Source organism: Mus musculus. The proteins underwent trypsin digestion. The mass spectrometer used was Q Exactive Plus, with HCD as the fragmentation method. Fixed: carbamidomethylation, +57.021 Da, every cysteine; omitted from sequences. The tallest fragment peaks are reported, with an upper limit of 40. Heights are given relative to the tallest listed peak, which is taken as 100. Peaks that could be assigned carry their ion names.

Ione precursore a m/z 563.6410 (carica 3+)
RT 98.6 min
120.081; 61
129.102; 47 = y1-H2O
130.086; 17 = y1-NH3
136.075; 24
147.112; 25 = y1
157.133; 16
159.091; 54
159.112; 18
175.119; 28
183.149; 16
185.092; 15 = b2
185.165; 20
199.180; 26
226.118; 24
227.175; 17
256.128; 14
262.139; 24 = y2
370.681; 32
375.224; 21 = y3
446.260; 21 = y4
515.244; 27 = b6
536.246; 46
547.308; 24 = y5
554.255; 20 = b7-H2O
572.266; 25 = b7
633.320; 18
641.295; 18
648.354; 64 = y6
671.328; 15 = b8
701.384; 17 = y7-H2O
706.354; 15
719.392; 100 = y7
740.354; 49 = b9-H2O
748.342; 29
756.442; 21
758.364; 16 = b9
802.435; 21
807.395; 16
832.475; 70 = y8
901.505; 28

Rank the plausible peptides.
PSSTAAGVSVIATTALDK 99%

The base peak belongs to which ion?
At m/z 719.392 the ion is y7, which denotes the last 7 residues (ATTALDK), charge 1+.

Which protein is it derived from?
Serine/threonine-protein kinase DCLK1 (Dclk1, Q9JLM8), residues 691 to 708.

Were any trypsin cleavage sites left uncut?
No missed sites.